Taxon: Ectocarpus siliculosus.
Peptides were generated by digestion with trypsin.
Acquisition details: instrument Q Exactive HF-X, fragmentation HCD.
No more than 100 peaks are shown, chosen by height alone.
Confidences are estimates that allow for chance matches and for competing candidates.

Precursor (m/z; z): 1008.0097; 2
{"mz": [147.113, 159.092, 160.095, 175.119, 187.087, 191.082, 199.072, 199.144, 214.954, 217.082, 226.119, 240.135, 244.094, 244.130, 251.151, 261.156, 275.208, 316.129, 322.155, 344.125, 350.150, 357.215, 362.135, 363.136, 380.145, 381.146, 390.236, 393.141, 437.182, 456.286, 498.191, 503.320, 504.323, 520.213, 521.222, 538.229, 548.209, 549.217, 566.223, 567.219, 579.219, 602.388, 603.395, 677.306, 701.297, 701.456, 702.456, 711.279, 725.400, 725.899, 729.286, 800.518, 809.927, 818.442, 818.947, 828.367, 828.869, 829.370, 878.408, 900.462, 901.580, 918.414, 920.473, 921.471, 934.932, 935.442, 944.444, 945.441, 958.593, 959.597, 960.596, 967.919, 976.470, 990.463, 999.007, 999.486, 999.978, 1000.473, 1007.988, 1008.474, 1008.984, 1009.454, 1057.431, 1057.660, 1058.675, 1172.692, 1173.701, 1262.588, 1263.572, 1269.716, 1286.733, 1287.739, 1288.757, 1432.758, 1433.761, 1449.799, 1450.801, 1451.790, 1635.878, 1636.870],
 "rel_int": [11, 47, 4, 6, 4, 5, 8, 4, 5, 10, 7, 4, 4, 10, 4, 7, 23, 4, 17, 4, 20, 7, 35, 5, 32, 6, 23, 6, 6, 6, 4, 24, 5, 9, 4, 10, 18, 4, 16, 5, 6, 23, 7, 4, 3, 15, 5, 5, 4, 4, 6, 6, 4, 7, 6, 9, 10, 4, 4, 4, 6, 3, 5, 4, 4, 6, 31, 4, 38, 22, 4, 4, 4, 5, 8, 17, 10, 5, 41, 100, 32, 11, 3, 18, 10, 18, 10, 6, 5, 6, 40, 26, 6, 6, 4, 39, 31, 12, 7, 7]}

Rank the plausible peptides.
ESYWYNDVGTVVVIDKK 0.99

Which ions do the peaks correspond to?
m/z 147.113: y1
m/z 159.092: imm W
m/z 160.095: imm W 13C
m/z 199.072: b2-H2O
m/z 199.144: internal VV
m/z 217.082: b2
m/z 244.130: internal DK
m/z 275.208: y2
m/z 322.155: internal YW-CO
m/z 350.150: internal YW
m/z 357.215: internal IDK
m/z 362.135: b3-H2O
m/z 363.136: b3-H2O 13C
m/z 380.145: b3
m/z 381.146: b3 13C
m/z 390.236: y3
m/z 393.141: internal YND
m/z 437.182: internal SYW
m/z 456.286: internal VIDK
m/z 503.320: y4
m/z 504.323: y4 13C
m/z 538.229: a4
m/z 548.209: b4-H2O
m/z 549.217: b4-H2O 13C
m/z 566.223: b4
m/z 579.219: internal WYND
m/z 602.388: y5
m/z 603.395: y5 13C
m/z 701.297: a5
m/z 701.456: y6
m/z 702.456: y6 13C
m/z 711.279: b5-H2O
m/z 725.400: y13^2
m/z 725.899: y13^2 13C
m/z 729.286: b5
m/z 800.518: y7
m/z 809.927: y14-NH3^2
m/z 818.442: y14^2
m/z 818.947: y14^2 13C
m/z 901.580: y8
m/z 958.593: y9
m/z 959.597: y9 13C
m/z 960.596: y9 13C2
m/z 999.007: precursor-H2O^2
m/z 1057.431: b8
m/z 1057.660: y10
m/z 1172.692: y11
m/z 1173.701: y11 13C
m/z 1269.716: y12-NH3
m/z 1286.733: y12
m/z 1287.739: y12 13C
m/z 1432.758: y13-NH3
m/z 1433.761: y13-NH3 13C
m/z 1449.799: y13
m/z 1450.801: y13 13C
m/z 1635.878: y14
m/z 1636.870: y14 13C

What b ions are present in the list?
b2, b3, b4, b5 and b8.